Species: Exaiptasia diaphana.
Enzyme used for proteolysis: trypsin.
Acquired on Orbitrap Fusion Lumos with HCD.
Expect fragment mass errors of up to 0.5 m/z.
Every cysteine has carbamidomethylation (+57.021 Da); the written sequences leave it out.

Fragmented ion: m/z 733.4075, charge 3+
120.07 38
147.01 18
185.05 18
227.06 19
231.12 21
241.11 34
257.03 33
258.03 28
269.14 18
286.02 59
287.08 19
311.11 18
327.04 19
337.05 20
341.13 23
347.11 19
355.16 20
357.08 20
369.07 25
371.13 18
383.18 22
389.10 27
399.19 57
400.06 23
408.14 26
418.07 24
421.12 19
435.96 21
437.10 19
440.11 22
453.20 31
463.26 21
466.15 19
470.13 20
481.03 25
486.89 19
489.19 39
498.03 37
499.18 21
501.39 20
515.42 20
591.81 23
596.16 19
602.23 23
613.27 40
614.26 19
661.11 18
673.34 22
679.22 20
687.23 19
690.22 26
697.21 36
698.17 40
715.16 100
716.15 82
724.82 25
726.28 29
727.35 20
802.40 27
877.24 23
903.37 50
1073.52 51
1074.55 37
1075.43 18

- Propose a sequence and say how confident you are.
    NGNLVDLAQSLGLTSLIAAAEK | 0.99

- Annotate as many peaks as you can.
  715.16 y(7)
286.02 b(3)
399.19 b(4)
1073.52 y(11)
903.37 y(9)
613.27 b(6)
489.19 y(5)
1074.55 y(11) isotope
498.03 b(5)
726.28 b(7)
802.40 y(8)
418.07 y(4)
602.23 y(6)
591.81 b(12)²⁺
596.16 b(6)-NH3
614.26 b(6) isotope
347.11 y(3)
147.01 y(1)
371.13 a(4)

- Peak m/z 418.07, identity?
  The ion observed at m/z 418.07 is y(4). It represents the last 4 residues (AAEK), charge 1+.

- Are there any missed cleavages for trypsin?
  Zero missed sites.